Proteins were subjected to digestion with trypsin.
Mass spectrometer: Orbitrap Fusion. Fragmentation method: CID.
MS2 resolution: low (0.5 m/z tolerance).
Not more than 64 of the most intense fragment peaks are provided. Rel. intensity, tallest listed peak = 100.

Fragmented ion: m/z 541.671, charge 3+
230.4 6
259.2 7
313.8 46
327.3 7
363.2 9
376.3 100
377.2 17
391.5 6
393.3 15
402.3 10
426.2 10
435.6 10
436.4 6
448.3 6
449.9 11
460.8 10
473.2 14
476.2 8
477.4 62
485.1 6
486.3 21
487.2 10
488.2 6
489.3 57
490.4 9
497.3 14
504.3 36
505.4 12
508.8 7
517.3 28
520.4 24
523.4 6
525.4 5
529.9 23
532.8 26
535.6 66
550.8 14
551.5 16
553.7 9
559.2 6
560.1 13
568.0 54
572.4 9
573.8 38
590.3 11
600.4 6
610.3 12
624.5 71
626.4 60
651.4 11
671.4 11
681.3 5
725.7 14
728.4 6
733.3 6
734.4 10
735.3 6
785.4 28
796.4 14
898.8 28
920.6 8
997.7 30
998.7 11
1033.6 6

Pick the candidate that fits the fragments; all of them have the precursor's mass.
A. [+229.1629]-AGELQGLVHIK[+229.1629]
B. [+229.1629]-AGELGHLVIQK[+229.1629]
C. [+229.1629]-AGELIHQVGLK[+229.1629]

Answer: A
b and y ions matched: 15 for A, 6 for B and 7 for C.

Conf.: very high, 99%
Assigned peaks: 376.3 = y_1 +K[+229.1629] | 489.3 = y_2 +I | 626.4 = y_3 +H | 313.8 = y_3^2 | 725.7 = y_4 +V | 448.3 = y_6^2 +GL | 600.4 = b_4 | 728.4 = b_5 +Q | 785.4 = b_6 +G | 393.3 = b_6^2 | 449.9 = b_7^2 +L | 997.7 = b_8 +V | 568.0 = b_9^2 +H | 624.5 = b_10^2 +I | 572.4 = a_4 | 377.2 = y_1+i | 490.4 = y_2+i | 998.7 = b_8+i